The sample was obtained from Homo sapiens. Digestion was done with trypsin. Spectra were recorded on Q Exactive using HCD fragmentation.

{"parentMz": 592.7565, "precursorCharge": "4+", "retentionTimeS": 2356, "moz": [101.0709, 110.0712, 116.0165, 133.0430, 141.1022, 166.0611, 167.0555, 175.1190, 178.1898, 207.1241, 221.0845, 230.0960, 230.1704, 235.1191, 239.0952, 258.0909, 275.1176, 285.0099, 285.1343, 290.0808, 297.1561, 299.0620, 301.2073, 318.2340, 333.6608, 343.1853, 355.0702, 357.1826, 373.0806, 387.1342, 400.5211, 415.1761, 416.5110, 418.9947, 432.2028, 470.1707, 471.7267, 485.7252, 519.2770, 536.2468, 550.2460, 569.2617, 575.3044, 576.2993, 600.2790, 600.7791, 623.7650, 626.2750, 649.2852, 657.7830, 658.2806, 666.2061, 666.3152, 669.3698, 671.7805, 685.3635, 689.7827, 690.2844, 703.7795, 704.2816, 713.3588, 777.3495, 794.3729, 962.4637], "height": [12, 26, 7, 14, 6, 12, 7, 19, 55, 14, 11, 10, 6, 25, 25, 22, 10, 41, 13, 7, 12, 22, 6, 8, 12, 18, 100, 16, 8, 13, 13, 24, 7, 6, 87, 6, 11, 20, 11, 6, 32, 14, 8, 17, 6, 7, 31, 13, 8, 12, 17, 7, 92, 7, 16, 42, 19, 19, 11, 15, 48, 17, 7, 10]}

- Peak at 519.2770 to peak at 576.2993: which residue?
  Gap 57.0223: glycine (G), residue mass 57.0215.

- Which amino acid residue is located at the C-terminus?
  Arginine [R].

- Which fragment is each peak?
  175.12 is y1 +R, 432.20 is y3 +PC[Carbamidomethyl], 569.26 is y4 +H, 285.13 is y4++, 666.32 is y5 +P, 333.66 is y5++, 794.37 is y6 +Q, 962.46 is y8 +PA, 301.21 is b1 +[TMT6plex]-A, 519.28 is b2 +W[Dioxidation], 576.30 is b3 +G, 713.36 is b4 +H, 357.18 is b4++, 485.73 is b6++ +PC[Carbamidomethyl], 550.25 is b7++ +E, 623.77 is b8++ +M[Oxidation], 703.78 is b9++ +C[Carbamidomethyl], 415.18 is y3-NH3, 649.29 is y5-NH3, 777.35 is y6-NH3, 685.36 is a4, 207.12 is int HP-CO, 230.10 is int PC[Carbamidomethyl]-CO, 235.12 is int HP, 258.09 is int PC[Carbamidomethyl], 290.08 is int C[Carbamidomethyl]E, 297.16 is int PAQ, 387.13 is int PC[Carbamidomethyl]E, 101.07 is imm Q, 110.07 is imm H, 133.04 is imm C(cam), 230.17 is tag ion, 704.28 is b9++ M+1

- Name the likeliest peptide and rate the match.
  [TMT6plex]-AW[Dioxidation]GHPC[Carbamidomethyl]EM[Oxidation]C[Carbamidomethyl]PAQPHPC[Carbamidomethyl]R, 0.90

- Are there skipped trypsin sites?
  None.

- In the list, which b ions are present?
  b1, b2, b3, b4, b6, b7, b8 and b9.